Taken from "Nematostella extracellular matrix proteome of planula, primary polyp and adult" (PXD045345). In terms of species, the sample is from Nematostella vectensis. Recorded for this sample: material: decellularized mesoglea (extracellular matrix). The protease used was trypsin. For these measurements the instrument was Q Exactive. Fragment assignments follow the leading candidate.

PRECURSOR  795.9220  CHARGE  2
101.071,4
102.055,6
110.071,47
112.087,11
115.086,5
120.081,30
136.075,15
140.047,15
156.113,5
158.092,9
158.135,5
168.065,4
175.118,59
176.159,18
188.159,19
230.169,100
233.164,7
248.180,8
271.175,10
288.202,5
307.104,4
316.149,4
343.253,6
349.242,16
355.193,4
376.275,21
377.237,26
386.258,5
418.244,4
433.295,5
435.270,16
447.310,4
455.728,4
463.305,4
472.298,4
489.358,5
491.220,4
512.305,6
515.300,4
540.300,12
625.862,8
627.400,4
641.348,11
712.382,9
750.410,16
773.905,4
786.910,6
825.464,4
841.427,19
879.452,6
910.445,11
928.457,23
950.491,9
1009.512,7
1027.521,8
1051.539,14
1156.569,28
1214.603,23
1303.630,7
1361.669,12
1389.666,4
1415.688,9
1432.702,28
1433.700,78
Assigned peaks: 175.118 y1, 288.202 y2, 435.270 y3, 750.410 y6, 879.452 y7, 950.491 y8, 1051.539 y9, 1214.603 y10, 377.237 b1, 540.300 b2, 641.348 b3, 712.382 b4, 841.427 b5, 928.457 b6, 1027.521 b7, 1156.569 b8, 1303.630 b9, 158.092 y1-NH3, 271.175 y2-NH3, 418.244 y3-NH3, 910.445 b6-H2O, 1009.512 b7-H2O, 349.242 a1, 512.305 a2, 786.910 precursor-H2O++, 316.149 internal ESV, 102.055 imm E, 112.087 imm R-NH3, 120.081 imm F, 136.075 imm Y, 230.169 whole tag
Best match: [+229.1629]-FYTAESVEFLR
Reliability: 0.99
PTMs: a TMT 6/10/11-plex tag on the N-terminus; Molecular formula: C72[13C]4H112N15[15N]O21; Theoretical neutral mass: 1589.8292 Da; Mass error: +0.1 ppm; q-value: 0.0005